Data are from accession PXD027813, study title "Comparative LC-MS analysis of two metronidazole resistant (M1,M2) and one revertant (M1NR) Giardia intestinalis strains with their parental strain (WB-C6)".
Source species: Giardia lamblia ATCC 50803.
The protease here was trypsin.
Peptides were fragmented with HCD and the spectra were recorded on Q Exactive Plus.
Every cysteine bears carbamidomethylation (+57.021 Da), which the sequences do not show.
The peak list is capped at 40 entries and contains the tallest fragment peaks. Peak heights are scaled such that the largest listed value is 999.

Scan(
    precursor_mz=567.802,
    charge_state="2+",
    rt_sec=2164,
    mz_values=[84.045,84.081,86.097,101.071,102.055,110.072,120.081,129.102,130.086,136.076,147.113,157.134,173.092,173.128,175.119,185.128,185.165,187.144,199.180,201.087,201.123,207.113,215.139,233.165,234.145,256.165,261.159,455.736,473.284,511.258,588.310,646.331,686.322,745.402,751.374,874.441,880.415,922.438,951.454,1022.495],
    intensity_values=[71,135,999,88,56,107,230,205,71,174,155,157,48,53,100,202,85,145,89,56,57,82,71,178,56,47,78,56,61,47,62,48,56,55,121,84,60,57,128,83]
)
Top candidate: IFEVYHQAK
ID confidence: high
Other contenders: nothing close
Molecular formula: C54H79N13O14
Theoretical neutral mass: 1133.5869 Da
Intensity explained: 60%
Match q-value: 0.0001
Source protein: Farnesyl diphosphate synthase (GL50803_006633, A8B433)
Protein positions: 172-180
Organism: Giardia intestinalis
Order taken from the database: Y5-A8
Ion assignments: 84.045 immonium E-H2O, 84.081 immonium K-NH3, 86.097 immonium L/I, 101.071 immonium Q, 102.055 immonium E, 110.072 immonium H, 120.081 immonium F, 129.102 y1-H2O, 130.086 y1-NH3, 136.076 immonium Y, 147.113 y1, 201.123 y2-NH3, 233.165 a2, 261.159 b2, 511.258 y8^2, 646.331 y5, 745.402 y6, 874.441 y7
Looks chimeric with: IAAEYDAQVR, charge 2, m/z 568.29; its peaks: 175.119 y1, 185.128 b2, 256.165 b3, 473.284 y4, 588.310 y5, 751.374 y6, 880.415 y7, 951.454 y8, 1022.495 y9